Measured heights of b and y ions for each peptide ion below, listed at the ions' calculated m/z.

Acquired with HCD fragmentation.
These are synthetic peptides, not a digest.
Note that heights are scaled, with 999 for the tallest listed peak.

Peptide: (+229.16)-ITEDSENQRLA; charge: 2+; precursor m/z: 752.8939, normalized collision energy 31
203.139[30] <y2>, 343.254[340] <b1>, 359.240[40] <y3>, 444.302[90] <b2>, 487.299[50] <y4>
573.345[150] <b3>, 601.342[200] <y5>, 651.828[529] <b9^2>, 688.371[859] <b4>, 708.370[200] <b10^2>
730.384[60] <y6>, 775.404[100] <b5>, 817.416[999] <y7>, 904.446[350] <b6>, 932.443[210] <y8>
1018.489[150] <b7>, 1061.486[110] <y9>, 1146.548[100] <b8>, 1162.533[669] <y10>

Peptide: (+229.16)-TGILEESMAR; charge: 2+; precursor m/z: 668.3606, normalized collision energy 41
175.119[999] <y1>, 246.156[100] <y2>, 331.218[220] <b1>, 388.239[360] <b2>, 464.229[420] <y4>
501.323[529] <b3>, 593.271[270] <y5>, 614.407[470] <b4>, 722.314[70] <y6>, 743.450[400] <b5>
835.398[160] <y7>, 872.493[290] <b6>, 959.525[280] <b7>, 1005.503[210] <y9>

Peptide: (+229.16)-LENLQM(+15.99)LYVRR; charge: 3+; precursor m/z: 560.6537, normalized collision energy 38
166.114[20] <y2^2>, 175.119[500] <y1>, 215.648[20] <y3^2>, 297.180[60] <y4^2>, 331.220[40] <y2>
343.254[140] <b1>, 353.722[110] <y5^2>, 430.288[90] <y3>, 472.297[260] <b2>, 586.340[999] <b3>
593.352[130] <y4>, 669.353[20] <y10^2>, 699.424[380] <b4>, 706.436[80] <y5>, 753.421[30] <b10^2>
827.482[160] <b5>, 974.518[20] <b6>

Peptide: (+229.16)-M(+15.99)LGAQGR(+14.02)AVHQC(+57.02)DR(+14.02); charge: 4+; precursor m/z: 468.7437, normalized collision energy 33
189.135[420] <y1>, 296.629[240] <y4^2>, 304.162[200] <y2>, 365.158[180] <y5^2>, 377.206[300] <b1>
418.876[100] <y10^3>, 427.575[70] <b10^3>, 442.555[90] <y11^3>, 461.562[50] <y12^3>, 464.192[759] <y3>
487.276[70] <b7^2>, 490.290[80] <b2>, 522.795[120] <b8^2>, 547.311[120] <b3>, 561.947[80] <b13^3>
563.780[210] <y9^2>, 572.329[809] <b9^2>, 592.251[999] <y4>, 618.348[130] <b4>, 627.810[250] <y10^2>
640.858[440] <b10^2>, 663.328[130] <y11^2>, 691.839[150] <y12^2>, 748.381[150] <y13^2>

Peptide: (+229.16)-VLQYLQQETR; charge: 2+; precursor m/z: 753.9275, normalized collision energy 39
175.119[509] <y1>, 276.167[789] <y2>, 329.239[999] <b1>, 405.209[240] <y3>, 442.323[430] <b2>
533.268[130] <y4>, 570.381[699] <b3>, 661.326[130] <y5>, 733.445[649] <b4>, 774.410[180] <y6>
846.529[360] <b5>, 937.474[290] <y7>, 974.587[220] <b6>, 1065.532[260] <y8>, 1102.646[70] <b7>
1178.616[649] <y9>, 1231.688[90] <b8>

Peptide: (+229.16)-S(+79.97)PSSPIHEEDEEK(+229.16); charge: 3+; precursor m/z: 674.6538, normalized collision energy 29
376.276[260] <y1>, 397.169[380] <b1>, 505.318[200] <y2>, 508.244[340] <b7^2>, 572.766[999] <b8^2>
581.253[10] <b3>, 629.312[10] <y8^2>, 634.361[290] <y3>, 637.287[170] <b9^2>, 668.285[100] <b4>
677.838[180] <y9^2>, 694.800[150] <b10^2>, 721.354[50] <y10^2>, 749.388[300] <y4>, 759.322[50] <b11^2>
813.396[270] <y12^2>, 823.843[40] <b12^2>, 878.430[859] <y5>, 1007.473[400] <y6>, 1144.532[90] <y7>
1257.616[20] <y8>

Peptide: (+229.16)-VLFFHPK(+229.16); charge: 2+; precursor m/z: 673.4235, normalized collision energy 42
329.239[430] <b1>, 376.276[240] <y1>, 442.323[390] <b2>, 473.328[999] <y2>, 509.308[10] <y6^2>
589.391[380] <b3>, 610.387[50] <y3>, 736.460[160] <b4>, 757.456[20] <y4>, 873.518[50] <b5>
904.524[20] <y5>, 1017.608[10] <y6>

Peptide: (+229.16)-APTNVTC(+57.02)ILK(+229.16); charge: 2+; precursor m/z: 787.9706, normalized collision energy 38
301.207[999] <b1>, 376.276[539] <y1>, 398.260[20] <b2>, 489.360[410] <y2>, 499.308[70] <b3>
602.444[180] <y3>, 613.351[260] <b4>, 637.871[80] <y9^2>, 712.419[160] <b5>, 762.474[250] <y4>
813.467[80] <b6>, 863.522[370] <y5>, 962.591[120] <y6>, 973.497[160] <b7>, 1076.634[90] <y7>
1086.582[110] <b8>, 1177.681[50] <y8>, 1199.666[80] <b9>, 1274.734[500] <y9>